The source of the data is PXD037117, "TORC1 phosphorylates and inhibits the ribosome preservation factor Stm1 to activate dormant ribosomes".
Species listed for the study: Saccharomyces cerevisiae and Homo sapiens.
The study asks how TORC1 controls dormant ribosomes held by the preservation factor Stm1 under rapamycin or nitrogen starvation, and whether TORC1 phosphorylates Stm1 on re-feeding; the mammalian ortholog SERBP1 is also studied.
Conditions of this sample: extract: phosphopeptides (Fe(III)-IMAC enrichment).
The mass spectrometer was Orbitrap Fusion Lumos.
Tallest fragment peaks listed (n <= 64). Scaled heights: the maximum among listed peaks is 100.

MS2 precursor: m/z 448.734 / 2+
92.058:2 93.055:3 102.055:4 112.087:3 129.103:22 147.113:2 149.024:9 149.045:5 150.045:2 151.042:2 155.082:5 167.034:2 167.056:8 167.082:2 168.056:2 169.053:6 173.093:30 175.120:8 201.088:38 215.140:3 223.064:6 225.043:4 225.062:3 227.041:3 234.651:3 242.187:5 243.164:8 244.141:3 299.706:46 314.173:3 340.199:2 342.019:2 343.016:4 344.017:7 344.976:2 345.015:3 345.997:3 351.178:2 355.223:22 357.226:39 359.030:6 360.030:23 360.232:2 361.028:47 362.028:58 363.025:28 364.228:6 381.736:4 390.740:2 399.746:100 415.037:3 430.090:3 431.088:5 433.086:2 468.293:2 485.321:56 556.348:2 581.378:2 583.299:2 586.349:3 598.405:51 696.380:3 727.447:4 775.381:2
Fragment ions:
175.120	y1 +R
583.299	y4 +KLS(ph)
696.380	y5 +L
201.088	b2 +AE
314.173	b3 +L
244.141	y2-H3PO4
357.226	y3-H3PO4
485.321	y4-H3PO4
243.164	y4-H3PO4^2
598.405	y5-H3PO4
299.706	y5-H3PO4^2
727.447	y6-H3PO4
364.228	y6-H3PO4^2
173.093	a2
399.746	precursor-H3PO4^2
242.187	internal LK
102.055	imm. E
112.087	imm. R-NH3
Putative peptide: AELKLS(ph)R (confident, 99%)
Mods: phosphorylation on S6
Theoretical neutral mass: 895.4528 Da
Intensity explained: 55%
Cleavages seen: 3 of 6
Neutral mass: 895.453 Da
Order taken from the database: A1-E2, K4-S6